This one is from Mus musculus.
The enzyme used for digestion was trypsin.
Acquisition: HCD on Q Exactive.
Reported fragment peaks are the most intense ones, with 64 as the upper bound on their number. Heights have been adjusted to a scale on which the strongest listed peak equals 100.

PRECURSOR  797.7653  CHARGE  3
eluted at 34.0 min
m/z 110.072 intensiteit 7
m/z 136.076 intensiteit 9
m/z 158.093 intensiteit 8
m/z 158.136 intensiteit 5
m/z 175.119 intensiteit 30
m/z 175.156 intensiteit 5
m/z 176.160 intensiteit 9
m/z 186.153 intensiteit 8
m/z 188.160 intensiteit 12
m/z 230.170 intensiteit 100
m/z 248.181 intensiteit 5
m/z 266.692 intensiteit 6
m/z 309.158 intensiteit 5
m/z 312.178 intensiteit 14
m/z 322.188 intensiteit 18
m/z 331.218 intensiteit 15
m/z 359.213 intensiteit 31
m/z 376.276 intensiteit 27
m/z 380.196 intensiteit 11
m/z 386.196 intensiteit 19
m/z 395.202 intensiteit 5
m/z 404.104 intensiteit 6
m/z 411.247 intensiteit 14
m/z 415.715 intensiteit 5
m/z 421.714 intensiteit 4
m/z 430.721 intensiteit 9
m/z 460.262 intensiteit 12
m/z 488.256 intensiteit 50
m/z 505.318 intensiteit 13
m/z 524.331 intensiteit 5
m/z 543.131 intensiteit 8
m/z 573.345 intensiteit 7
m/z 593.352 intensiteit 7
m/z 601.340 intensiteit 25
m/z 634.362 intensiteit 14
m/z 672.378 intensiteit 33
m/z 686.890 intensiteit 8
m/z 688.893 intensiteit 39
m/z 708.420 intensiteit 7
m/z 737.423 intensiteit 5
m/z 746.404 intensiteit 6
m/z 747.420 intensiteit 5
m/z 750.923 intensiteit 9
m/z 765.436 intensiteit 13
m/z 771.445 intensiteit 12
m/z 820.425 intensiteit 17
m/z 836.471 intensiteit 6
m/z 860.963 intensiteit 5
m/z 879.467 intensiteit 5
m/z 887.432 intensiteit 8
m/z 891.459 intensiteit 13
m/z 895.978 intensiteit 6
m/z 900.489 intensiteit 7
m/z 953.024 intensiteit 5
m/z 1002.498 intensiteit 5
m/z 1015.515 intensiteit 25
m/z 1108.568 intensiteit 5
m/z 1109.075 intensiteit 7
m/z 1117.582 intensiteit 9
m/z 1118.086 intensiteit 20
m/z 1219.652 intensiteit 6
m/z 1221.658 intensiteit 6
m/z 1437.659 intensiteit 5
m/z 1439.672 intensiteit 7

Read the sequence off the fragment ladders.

Precursor (3+) at m/z 797.7653: neutral mass 2390.274 Da.

y fragments, read from the C-terminus, starting with one water and one proton (19.018):
y1 376.276: +357.258 = K(+229.16)
y2 505.318: +129.042 = E
y3 634.362: +129.044 = E
y? 820.425: +186.063 = a gap, perhaps W, or A + D, or E + G
y? 891.459: +71.034 = A
What remains between the final y ion and the whole peptide (MH+)? 1499.82 = unidentified residues

b series, N-terminal residue first, counted from a proton (1.007):
b1 359.213: +358.206 = E with the terminal +229.16
b2 488.256: +129.043 = E
b3 601.340: +113.084 = L/I
b4 672.378: +71.038 = A
b5 771.445: +99.067 = V
b6 900.489: +129.044 = E
b7 1015.515: +115.026 = D

Given the precursor mass, the b ion at 1015.515 and the y ion at 891.459 break bonds that are 485.31 apart: a gap, perhaps K(+229.16) + Q

Together the steps give [+229.1629]-EELAVED{485.31}A{186.063}EEK[+229.1629], with each open stretch written as its mass. Read L as L or I.

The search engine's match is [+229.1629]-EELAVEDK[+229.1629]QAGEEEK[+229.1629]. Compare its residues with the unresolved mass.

Gap 485.31 -> K[+229.1629]Q (485.316)
Gap 186.063 -> GE (186.064)
The whole peptide comes to 2390.279 Da, against 2390.274 measured.

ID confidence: firm
Identified fragments:
  230.170 tag ion
  331.218 a1+
  359.213 b1+
  376.276 y1+
  460.262 a2+
  488.256 b2+
  505.318 y2+
  573.345 a3+
  601.340 b3+
  634.362 y3+
  672.378 b4+
  686.890 b8++
  688.893 y8++
  746.404 y9++
  750.923 b9++
  771.445 b5+
  820.425 y5+
  879.467 b12++
  891.459 y6+
  895.978 y12++
  900.489 b6+
  1002.498 y7-NH3+
  1015.515 b7+